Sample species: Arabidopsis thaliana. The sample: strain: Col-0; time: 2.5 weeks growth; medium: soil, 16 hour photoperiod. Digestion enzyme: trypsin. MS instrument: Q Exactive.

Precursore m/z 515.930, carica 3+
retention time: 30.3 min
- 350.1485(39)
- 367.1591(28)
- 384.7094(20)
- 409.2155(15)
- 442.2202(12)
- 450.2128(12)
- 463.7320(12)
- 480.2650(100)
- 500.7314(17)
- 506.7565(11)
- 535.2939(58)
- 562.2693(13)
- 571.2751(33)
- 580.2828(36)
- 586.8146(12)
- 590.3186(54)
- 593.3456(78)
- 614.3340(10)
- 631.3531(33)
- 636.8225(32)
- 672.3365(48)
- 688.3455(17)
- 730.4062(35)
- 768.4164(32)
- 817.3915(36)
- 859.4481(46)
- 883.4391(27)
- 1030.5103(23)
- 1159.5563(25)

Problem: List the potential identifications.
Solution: TTAIEFDHNTIAGR [very strong]

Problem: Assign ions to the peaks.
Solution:
- y7²⁺, 384.7094
- y8²⁺, 442.2202
- y9-H2O²⁺, 506.7565
- y10-H2O²⁺, 571.2751
- y10²⁺, 580.2828
- y6-NH3, 614.3340
- y6, 631.3531
- y11²⁺, 636.8225
- y12²⁺, 672.3365
- y7, 768.4164
- y8, 883.4391
- y9, 1030.5103
- y10, 1159.5563